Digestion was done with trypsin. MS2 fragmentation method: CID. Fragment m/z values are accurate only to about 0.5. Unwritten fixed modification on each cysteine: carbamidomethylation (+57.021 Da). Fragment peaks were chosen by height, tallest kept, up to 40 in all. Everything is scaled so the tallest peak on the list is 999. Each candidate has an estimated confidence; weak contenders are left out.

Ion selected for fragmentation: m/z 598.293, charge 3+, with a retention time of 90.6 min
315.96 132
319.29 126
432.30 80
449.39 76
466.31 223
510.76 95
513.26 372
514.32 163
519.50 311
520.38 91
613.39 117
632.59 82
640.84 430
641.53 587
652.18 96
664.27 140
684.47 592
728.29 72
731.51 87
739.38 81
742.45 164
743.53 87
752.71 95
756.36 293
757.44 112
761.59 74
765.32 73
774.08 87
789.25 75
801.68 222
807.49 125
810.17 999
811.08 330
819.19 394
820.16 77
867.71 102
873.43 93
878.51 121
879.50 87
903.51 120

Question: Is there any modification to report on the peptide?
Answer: No.

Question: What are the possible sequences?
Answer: RLQDNEFMEALRDR
Confidence: 90%
Also possible: nothing close

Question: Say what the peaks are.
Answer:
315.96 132 y5++
319.29 126 n/a
432.30 80 n/a
449.39 76 n/a
466.31 223 n/a
510.76 95 n/a
513.26 372 b4
514.32 163 b4 isotope
519.50 311 y8++
520.38 91 n/a
613.39 117 y5-NH3
632.59 82 n/a
640.84 430 y10++
641.53 587 n/a
652.18 96 n/a
664.27 140 n/a
684.47 592 n/a
728.29 72 a6
731.51 87 n/a
739.38 81 b6-NH3
742.45 164 y6-NH3
743.53 87 y6-NH3 isotope
752.71 95 b12++
756.36 293 b6
757.44 112 b6 isotope
761.59 74 n/a
765.32 73 n/a
774.08 87 n/a
789.25 75 n/a
801.68 222 n/a
807.49 125 n/a
810.17 999 b13++
811.08 330 n/a
819.19 394 y13++
820.16 77 n/a
867.71 102 n/a
873.43 93 n/a
878.51 121 n/a
879.50 87 n/a
903.51 120 b7